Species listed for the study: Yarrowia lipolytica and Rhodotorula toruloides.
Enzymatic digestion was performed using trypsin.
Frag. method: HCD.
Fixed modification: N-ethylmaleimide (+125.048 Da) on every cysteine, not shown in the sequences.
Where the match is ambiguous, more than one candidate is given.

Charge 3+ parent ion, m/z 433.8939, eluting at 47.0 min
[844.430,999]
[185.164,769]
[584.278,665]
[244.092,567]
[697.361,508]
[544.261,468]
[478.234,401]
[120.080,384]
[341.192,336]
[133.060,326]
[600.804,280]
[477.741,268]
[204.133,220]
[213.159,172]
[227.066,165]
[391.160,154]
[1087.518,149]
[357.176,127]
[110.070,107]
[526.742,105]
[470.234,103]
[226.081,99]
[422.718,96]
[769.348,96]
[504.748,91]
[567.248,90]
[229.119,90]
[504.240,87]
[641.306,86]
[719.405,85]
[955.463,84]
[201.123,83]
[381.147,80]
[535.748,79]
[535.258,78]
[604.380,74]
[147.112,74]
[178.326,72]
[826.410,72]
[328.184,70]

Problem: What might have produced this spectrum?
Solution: VLDQFLNEHGK
Est. probability: 99%

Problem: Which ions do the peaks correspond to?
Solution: 147.112 y1, 204.133 y2, 341.192 y3, 470.234 y4, 584.278 y5, 697.361 y6, 844.430 y7, 422.718 y7++, 1087.518 y9, 544.261 y9++, 600.804 y10++, 213.159 b2, 328.184 b3, 567.248 y5-NH3, 826.410 y7-H2O, 955.463 y8-NH3, 477.741 y8-H2O++, 478.234 y8-NH3++, 535.258 y9-H2O++, 535.748 y9-NH3++, 185.164 a2, 201.123 int(LD-CO), 229.119 int(LD), 244.092 int(DQ), 357.176 int(LDQ), 391.160 int(DQF), 504.240 int(LDQF), 110.070 imm. H, 120.080 imm. F

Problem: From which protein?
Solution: Uncharacterized protein (FGENESH: predicted gene_15.213, A0A0K3CUV2, Rhodotorula toruloides), residues 509 to 519 (shared; other genes: 1).

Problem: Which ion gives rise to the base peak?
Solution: You are looking at y7 at m/z 844.430, which corresponds to the last 7 residues (FLNEHGK), charge 1+.

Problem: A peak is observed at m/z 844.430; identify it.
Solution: The peak at m/z 844.430 is the ion y7, which here means the last 7 residues (FLNEHGK), charge 1+.